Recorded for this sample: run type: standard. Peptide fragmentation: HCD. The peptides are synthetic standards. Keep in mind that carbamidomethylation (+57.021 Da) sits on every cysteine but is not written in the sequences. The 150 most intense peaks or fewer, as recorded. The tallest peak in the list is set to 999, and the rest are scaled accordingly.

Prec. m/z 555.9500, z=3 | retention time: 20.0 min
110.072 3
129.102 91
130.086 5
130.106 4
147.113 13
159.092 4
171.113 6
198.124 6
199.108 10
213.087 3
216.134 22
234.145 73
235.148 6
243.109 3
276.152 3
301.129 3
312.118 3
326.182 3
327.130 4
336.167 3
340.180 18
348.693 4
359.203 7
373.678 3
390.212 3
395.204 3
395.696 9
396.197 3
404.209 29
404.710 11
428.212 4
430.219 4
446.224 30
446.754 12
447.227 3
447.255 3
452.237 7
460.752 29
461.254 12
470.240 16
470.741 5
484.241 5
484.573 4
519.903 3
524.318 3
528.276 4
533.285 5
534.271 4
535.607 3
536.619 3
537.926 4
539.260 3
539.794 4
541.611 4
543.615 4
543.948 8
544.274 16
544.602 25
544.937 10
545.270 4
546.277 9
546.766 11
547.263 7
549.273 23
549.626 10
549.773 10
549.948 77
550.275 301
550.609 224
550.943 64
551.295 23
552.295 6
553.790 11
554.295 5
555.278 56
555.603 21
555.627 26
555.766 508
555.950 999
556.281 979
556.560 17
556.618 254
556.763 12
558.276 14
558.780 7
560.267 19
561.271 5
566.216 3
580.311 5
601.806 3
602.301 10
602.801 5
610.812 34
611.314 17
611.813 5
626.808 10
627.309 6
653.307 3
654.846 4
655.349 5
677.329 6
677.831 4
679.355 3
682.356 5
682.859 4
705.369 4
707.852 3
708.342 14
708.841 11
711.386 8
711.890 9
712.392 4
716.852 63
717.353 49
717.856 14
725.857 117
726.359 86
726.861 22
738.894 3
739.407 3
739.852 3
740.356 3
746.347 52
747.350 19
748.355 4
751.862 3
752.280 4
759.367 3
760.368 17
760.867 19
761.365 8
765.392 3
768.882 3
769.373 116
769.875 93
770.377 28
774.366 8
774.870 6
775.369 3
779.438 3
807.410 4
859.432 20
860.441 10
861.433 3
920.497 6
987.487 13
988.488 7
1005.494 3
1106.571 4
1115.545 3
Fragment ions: 147.113 [y1], 234.145 [y2], 446.224 [y4], 560.267 [y5], 746.347 [y6], 373.678 [y6^2+], 859.432 [y7], 430.219 [y7^2+], 987.487 [y8], 1115.545 [y9], 558.276 [y9^2+], 626.808 [y10^2+], 677.329 [y11^2+], 725.857 [y12^2+], 484.241 [y12^3+], 769.373 [y13^2+], 216.134 [b2], 551.295 [b5], 276.152 [b5^2+], 679.355 [b6], 340.180 [b6^2+], 807.410 [b7], 404.209 [b7^2+], 920.497 [b8], 460.752 [b8^2+], 1106.571 [b9], 553.790 [b9^2+], 610.812 [b10^2+], 716.852 [b12^2+], 760.368 [b13^2+], 129.102 [y1-H2O], 130.086 [y1-NH3], 428.212 [y4-H2O], 549.273 [y9-H2O^2+], 760.867 [y13-NH3^2+], 198.124 [b2-H2O], 199.108 [b2-NH3], 533.285 [b5-H2O], 534.271 [b5-NH3], 395.204 [b7-H2O^2+], 395.696 [b7-NH3^2+], 452.237 [b8-NH3^2+], 601.806 [b10-H2O^2+], 602.301 [b10-NH3^2+], 707.852 [b12-H2O^2+], 708.342 [b12-NH3^2+], 751.862 [b13-NH3^2+], 549.948 [precursor-H2O^3+], 550.275 [precursor-NH3^3+], 555.950 [precursor^3+], 213.087 [internal PD], 301.129 [internal WN], 327.130 [internal NPD], 336.167 [internal PTH], 705.369 [internal PTHQQI], 110.072 [imm. H], 159.092 [imm. W], 130.106 [y1-H2O iso1], 235.148 [y2 iso1], 396.197 [b7-NH3^2+ iso1], 404.710 [b7^2+ iso1], 447.227 [y4 iso1], 461.254 [b8^2+ iso1], 484.573 [y12^3+ iso1], 549.773 [y9-H2O^2+ iso1], 550.609 [precursor-NH3^3+ iso1], 550.943 [precursor-NH3^3+ iso2], 552.295 [b5 iso1], 554.295 [b9^2+ iso1], 556.281 [precursor^3+ iso1], 556.618 [precursor^3+ iso2], 558.780 [y9^2+ iso1], 561.271 [y5 iso1], 602.801 [b10-NH3^2+ iso1], 611.314 [b10^2+ iso1], 611.813 [b10^2+ iso2], 627.309 [y10^2+ iso1], 677.831 [y11^2+ iso1], 708.841 [b12-NH3^2+ iso1], 717.353 [b12^2+ iso1], 717.856 [b12^2+ iso2], 726.359 [y12^2+ iso1], 726.861 [y12^2+ iso2], 747.350 [y6 iso1], 748.355 [y6 iso2], 761.365 [y13-NH3^2+ iso1], 769.875 [y13^2+ iso1], 770.377 [y13^2+ iso2], 860.441 [y7 iso1], 988.488 [y8 iso1]
Top candidate: KSPTHQQIWNPDSK
Est. probability: 99%
Modified residues: none
Molecular formula: C73H112N22O23
Calculated mass: 1664.8271 Da
Precursor mass error: +0.7 ppm
Share of listed intensity explained: 82%
Neutral mass: 1664.828 Da
Order not fixed by the main ion series: P11-D12